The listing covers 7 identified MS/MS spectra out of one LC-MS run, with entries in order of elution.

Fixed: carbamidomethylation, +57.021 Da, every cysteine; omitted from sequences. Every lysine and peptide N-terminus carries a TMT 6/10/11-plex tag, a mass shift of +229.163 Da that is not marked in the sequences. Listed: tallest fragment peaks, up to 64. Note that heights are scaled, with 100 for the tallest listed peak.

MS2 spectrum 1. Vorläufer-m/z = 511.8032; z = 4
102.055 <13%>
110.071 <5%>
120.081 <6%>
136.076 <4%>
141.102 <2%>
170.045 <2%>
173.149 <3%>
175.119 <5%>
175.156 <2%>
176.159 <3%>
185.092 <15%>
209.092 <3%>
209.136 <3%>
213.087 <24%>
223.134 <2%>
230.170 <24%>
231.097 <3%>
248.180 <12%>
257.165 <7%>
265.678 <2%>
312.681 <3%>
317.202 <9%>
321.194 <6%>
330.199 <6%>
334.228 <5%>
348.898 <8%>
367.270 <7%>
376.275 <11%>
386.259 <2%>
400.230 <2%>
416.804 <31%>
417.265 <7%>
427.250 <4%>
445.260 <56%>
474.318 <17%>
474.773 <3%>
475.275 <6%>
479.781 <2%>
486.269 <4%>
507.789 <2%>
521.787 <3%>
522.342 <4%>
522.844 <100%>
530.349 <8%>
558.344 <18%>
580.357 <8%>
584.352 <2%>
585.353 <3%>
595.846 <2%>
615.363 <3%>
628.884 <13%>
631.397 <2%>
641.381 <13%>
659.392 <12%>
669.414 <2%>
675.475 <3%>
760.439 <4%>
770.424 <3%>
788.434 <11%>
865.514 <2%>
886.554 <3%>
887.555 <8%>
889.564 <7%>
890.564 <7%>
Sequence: SQITEPDPDVKK, probability 0.99
Mass error: +0.8 ppm | Measured neutral mass: 2043.184 Da | Order taken from the database: none
Fragment annotation: immonium E 102.06 | internal-PD-28 185.09 | internal-PD 213.09 | whole tag 230.17 | internal-TE 231.10 | b1 317.20 | y5^3 348.90 | y2^2 367.27 | y1 376.28 | y3^2 416.80 | a2 417.27 | b2-18 427.25 | b2 445.26 | y4^2 474.32 | y5^2 522.84 | a3 530.35 | b3 558.34 | y6^2 580.36 | y7^2 628.88 | a4 631.40 | b4-18 641.38 | b4 659.39 | internal-PDVK 669.41 | a5 760.44 | b5-18 770.42 | b5 788.43

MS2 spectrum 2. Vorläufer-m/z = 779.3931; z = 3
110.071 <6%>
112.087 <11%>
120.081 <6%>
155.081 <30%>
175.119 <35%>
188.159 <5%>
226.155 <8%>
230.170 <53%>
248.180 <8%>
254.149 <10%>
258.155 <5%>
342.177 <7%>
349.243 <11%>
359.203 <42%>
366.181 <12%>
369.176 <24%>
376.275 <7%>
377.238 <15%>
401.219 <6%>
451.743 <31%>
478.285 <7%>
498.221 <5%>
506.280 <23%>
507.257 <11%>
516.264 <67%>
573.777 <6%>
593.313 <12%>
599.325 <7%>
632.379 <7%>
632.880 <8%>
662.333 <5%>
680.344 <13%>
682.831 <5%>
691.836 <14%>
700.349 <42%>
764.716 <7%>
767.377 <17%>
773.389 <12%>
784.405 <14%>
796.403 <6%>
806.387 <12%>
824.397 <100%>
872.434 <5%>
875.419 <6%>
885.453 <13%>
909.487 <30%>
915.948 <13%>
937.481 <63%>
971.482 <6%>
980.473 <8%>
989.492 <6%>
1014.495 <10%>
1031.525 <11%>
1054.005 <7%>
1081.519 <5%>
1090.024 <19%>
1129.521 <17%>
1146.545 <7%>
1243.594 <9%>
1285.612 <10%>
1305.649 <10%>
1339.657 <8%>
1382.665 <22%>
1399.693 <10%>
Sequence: FESSSGLPGVDETGQTRPSR, probability 0.99
Mass error: -1.4 ppm | Measured neutral mass: 2335.157 Da | Order taken from the database: P8-V10, G14-T16, P18-S19
Fragment annotation: immonium R-17 112.09 | immonium F 120.08 | internal-PG 155.08 | y1 175.12 | whole tag 230.17 | internal-PGV 254.15 | y4^2 258.16 | y3-17 342.18 | a1 349.24 | y3 359.20 | internal-PGVD 369.18 | b1 377.24 | y7^2 401.22 | y8^2 451.74 | a2 478.29 | internal-PGVDE 498.22 | b2 506.28 | y9-18^2 507.26 | y9^2 516.26 | y10^2 573.78 | b3 593.31 | y5-17 599.33 | b4-18 662.33 | b4 680.34 | y13-17^2 691.84 | y13^2 700.35 | b5 767.38 | parent-18^3 773.39 | y7-17 784.41 | a6 796.40 | b6-18 806.39 | b6 824.40 | y17^2 872.43 | y8-17 885.45 | a7 909.49 | y18^2 915.95 | b7 937.48 | y19^2 980.47 | b17^2 989.49 | y9-17 1014.50 | y9 1031.53 | y10-17 1129.52 | y10 1146.55 | y12-17 1285.61 | b11 1305.65 | y13-17 1382.67 | y13 1399.69

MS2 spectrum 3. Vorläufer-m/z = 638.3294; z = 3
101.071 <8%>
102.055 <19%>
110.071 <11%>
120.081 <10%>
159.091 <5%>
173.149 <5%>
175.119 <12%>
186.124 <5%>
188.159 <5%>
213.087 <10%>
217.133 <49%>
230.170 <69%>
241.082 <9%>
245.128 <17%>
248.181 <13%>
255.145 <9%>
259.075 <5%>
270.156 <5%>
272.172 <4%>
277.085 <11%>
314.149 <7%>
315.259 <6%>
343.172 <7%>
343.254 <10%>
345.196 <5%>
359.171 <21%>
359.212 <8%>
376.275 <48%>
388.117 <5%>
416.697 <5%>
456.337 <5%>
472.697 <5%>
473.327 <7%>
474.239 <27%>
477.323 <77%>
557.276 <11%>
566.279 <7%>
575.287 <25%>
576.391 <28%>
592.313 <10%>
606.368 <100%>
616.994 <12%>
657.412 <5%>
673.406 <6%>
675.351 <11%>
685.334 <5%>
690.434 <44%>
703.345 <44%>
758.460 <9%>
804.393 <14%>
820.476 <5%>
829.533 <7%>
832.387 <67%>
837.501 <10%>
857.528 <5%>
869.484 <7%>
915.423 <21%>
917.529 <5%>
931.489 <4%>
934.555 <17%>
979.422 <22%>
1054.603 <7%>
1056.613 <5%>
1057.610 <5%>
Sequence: EDTQEM[Oxidation]PFNVTK, probability 0.99
Mass error: +0.5 ppm | Measured neutral mass: 1911.966 Da | Order taken from the database: none
Fragment annotation: immonium Q 101.07 | immonium E 102.06 | immonium F 120.08 | internal-PF-28 217.13 | whole tag 230.17 | internal-PF 245.13 | internal-EM[Oxidation]-18 259.08 | internal-EM[Oxidation] 277.09 | internal-PFN 359.17 | b1 359.21 | y1 376.28 | b2 474.24 | y2 477.32 | b3-18 557.28 | b3 575.29 | y3 576.39 | parent-64^3 616.99 | y4-17 673.41 | a4 675.35 | b4-18 685.33 | y4 690.43 | b4 703.35 | a5 804.39 | y5-17 820.48 | b5 832.39 | y5 837.50 | b6-64 915.42 | y6-17 917.53 | y6 934.56 | b6 979.42

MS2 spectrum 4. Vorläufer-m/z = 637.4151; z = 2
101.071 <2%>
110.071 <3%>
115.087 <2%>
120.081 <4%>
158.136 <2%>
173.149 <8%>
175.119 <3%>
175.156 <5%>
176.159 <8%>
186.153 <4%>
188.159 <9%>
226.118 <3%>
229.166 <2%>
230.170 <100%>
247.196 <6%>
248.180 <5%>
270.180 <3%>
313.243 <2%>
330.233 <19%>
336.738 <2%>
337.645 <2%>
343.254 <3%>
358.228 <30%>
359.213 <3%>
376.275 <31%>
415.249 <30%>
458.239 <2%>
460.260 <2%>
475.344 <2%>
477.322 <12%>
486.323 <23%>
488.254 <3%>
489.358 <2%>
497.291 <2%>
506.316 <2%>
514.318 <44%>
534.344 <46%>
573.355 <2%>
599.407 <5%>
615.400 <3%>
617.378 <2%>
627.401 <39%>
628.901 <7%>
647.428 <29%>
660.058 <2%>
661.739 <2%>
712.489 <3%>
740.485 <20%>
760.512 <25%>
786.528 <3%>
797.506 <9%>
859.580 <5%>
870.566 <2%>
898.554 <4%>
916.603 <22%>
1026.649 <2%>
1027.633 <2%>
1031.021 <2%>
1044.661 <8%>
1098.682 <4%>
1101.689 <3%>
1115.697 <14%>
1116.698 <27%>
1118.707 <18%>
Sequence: QGVLLGTK, probability 0.99
Mass error: -1.2 ppm | Measured neutral mass: 1272.816 Da | Order taken from the database: none
Fragment annotation: immonium Q 101.07 | whole tag 230.17 | internal-GVL 270.18 | a1 330.23 | b1 358.23 | y1 376.28 | b2 415.25 | y2 477.32 | a3 486.32 | b3-17 497.29 | b3 514.32 | y3 534.34 | a4 599.41 | b4 627.40 | parent-17^2 628.90 | y4 647.43 | a5 712.49 | b5 740.49 | y5 760.51 | b6 797.51 | y6 859.58 | b7 898.55 | y7 916.60

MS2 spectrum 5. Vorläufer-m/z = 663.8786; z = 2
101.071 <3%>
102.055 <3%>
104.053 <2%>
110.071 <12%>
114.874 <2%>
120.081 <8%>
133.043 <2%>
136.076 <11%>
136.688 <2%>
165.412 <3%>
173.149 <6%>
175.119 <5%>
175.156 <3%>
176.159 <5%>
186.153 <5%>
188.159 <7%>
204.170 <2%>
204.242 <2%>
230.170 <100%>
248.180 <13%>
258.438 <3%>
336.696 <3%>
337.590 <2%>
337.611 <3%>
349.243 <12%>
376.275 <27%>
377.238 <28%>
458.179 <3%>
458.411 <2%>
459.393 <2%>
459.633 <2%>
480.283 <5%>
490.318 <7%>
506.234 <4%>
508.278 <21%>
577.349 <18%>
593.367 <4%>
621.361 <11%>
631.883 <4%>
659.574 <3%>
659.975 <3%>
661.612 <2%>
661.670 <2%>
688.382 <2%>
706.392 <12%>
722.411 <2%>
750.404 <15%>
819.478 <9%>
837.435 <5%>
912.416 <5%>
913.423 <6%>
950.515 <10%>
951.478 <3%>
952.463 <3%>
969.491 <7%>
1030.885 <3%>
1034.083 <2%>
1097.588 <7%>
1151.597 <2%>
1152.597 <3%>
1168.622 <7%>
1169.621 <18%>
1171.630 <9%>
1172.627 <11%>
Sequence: FMLESNK, probability 0.99
Mass error: +0.6 ppm | Measured neutral mass: 1325.743 Da | Order taken from the database: none
Fragment annotation: immonium E 102.06 | immonium M 104.05 | immonium F 120.08 | whole tag 230.17 | a1 349.24 | y1 376.28 | b1 377.24 | a2 480.28 | y2 490.32 | b2 508.28 | y3 577.35 | a3 593.37 | b3 621.36 | y4-18 688.38 | y4 706.39 | a4 722.41 | b4 750.40 | y5 819.48 | b5 837.44 | y6 950.52 | b6 951.48

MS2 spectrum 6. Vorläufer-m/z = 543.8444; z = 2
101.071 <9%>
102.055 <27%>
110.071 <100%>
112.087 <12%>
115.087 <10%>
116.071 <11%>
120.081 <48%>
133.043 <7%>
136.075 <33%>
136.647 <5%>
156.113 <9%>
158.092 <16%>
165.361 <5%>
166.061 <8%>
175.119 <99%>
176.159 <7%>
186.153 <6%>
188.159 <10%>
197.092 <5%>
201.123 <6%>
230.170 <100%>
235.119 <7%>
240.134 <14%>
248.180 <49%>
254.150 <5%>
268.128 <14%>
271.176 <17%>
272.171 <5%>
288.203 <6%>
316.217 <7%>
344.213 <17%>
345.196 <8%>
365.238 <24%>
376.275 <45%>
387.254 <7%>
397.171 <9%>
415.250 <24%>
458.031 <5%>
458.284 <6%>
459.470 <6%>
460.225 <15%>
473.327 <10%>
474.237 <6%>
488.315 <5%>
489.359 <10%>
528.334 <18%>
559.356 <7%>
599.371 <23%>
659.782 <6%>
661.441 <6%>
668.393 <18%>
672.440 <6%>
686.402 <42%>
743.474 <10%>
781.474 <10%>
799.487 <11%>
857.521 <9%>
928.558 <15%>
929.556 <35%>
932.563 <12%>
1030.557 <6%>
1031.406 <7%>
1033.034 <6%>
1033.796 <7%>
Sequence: NAIASILR, probability 0.99
Mass error: -1.6 ppm | Measured neutral mass: 1085.674 Da | Order taken from the database: none
Fragment annotation: immonium R-17 112.09 | y1-17 158.09 | y1 175.12 | whole tag 230.17 | y2-17 271.18 | y2 288.20 | a1 316.22 | b1 344.21 | a2 387.25 | b2 415.25 | y4 488.32 | b3 528.33 | y5 559.36 | b4 599.37 | b5-18 668.39 | y6 672.44 | b5 686.40 | y7 743.47 | b6-18 781.47 | b6 799.49

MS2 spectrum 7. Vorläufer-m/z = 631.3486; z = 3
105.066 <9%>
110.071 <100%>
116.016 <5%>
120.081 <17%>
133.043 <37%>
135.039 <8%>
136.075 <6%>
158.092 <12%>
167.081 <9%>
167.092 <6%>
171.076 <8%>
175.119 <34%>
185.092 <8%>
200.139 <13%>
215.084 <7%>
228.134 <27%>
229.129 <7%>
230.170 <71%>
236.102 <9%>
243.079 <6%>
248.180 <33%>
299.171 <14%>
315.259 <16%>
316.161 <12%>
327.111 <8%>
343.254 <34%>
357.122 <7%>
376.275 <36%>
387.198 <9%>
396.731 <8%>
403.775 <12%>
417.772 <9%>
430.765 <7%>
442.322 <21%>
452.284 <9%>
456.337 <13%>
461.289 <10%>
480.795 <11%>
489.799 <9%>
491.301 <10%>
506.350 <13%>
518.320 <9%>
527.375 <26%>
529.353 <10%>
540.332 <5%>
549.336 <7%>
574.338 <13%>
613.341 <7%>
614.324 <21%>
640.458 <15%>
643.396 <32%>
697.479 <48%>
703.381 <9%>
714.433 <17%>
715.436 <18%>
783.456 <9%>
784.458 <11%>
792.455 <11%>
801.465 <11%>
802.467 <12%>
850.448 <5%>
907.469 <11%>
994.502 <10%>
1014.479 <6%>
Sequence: IIALGHSGFEM[Oxidation]DK, probability 0.99
Mass error: -2.1 ppm | Measured neutral mass: 1891.024 Da | Order taken from the database: F9-M11
Fragment annotation: immonium H 110.07 | immonium F 120.08 | whole tag 230.17 | a1 315.26 | b1 343.25 | y1 376.28 | b6^2 417.77 | b7-18^2 452.28 | b2 456.34 | b7^2 461.29 | b8-18^2 480.80 | b8^2 489.80 | y2 491.30 | b3 527.38 | y3-64 574.34 | b4 640.46 | b5 697.48 | y4-64 703.38 | y5-64 850.45 | y6-64 907.47 | y7-64 994.50

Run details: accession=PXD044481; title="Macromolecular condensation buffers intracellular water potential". organism=Mus musculus. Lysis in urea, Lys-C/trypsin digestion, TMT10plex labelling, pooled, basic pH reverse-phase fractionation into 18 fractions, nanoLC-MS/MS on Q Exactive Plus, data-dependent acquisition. Experimental condition: material: primary lung fibroblasts; tmt channels: control, hypoosmotic, hyperosmotic, low temperature, high temperature (duplicates) mixed in one run. Digestion of the proteins employed trypsin. Ions fragmented via HCD.